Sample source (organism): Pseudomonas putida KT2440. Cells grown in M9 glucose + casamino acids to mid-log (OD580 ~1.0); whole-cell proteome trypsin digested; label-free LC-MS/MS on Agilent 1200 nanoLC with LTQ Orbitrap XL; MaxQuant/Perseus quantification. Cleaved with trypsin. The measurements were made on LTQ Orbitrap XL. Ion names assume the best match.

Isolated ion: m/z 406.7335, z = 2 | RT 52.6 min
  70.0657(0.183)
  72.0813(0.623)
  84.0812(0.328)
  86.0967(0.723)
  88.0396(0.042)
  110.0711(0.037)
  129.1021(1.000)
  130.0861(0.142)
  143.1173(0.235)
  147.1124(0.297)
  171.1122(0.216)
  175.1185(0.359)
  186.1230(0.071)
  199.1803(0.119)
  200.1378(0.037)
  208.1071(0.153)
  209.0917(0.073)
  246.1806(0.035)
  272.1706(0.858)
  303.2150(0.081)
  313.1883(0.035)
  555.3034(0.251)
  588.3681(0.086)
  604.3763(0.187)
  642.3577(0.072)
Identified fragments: 175.1185: y1+ +R | 272.1706: y2+ +P | 642.3577: y6+ | 171.1122: b2+ +VA | 313.1883: b4+ +AA | 143.1173: a2+ | 70.0657: immonium P | 72.0813: immonium V | 86.0967: immonium L/I | 88.0396: immonium D
Top candidate: VAAALDPR
Probability correct: 95%
Next best: none found
Molecular formula: C35H61N11O11
Share of listed intensity explained: 54%
Backbone bonds with an ion: 4 of 7
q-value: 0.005
Organism: Pseudomonas putida
Neutral mass: 811.452 Da
Order not fixed by the main ion series: V1-A2, L5-D6